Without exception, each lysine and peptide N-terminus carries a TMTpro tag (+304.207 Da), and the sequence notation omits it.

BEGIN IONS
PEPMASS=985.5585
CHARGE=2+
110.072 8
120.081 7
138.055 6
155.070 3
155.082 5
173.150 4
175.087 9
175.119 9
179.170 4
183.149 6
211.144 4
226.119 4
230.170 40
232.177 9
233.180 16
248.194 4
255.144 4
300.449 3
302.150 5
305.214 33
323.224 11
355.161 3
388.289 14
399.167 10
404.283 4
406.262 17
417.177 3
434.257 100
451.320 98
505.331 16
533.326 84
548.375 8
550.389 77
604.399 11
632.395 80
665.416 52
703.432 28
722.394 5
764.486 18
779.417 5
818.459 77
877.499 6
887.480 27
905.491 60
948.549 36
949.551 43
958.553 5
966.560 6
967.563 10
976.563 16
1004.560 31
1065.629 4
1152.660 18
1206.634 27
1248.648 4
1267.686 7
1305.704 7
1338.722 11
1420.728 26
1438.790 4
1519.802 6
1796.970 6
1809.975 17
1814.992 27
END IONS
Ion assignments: [(451.320, "y1"), (550.389, "y2"), (665.416, "y3"), (764.486, "y4"), (966.560, "y5"), (1065.629, "y6"), (1152.660, "y7"), (1267.686, "y8"), (1338.722, "y9"), (434.257, "b1"), (533.326, "b2"), (632.395, "b3"), (703.432, "b4"), (818.459, "b5"), (905.491, "b6"), (1004.560, "b7"), (1206.634, "b8"), (1305.704, "b9"), (1420.728, "b10"), (1519.802, "b11"), (948.549, "y5-18"), (887.480, "b6-18"), (406.262, "a1"), (505.331, "a2"), (604.399, "a3"), (877.499, "a6"), (976.563, "p-18^2"), (302.150, "internal-VW(ox)"), (417.177, "internal-W(ox)VD"), (305.214, "tag ion"), (949.551, "y5-18+i")]
Candidates, best first:
* EVVADSVW(ox)VDVK: fairly high
Modified residues: oxidation on W8; Precursor mass error: +0.4 ppm; Bonds covered: 11 of 11; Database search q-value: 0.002; Observed mass: 1969.102 Da

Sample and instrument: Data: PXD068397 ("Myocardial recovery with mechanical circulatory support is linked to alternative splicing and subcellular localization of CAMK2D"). Source species: Homo sapiens. Peptides were generated by digestion with trypsin. What were the spectra measured on? Q Exactive HF-X. Fragment m/z values are singly charged equivalents where a charge could be assigned, and as recorded otherwise.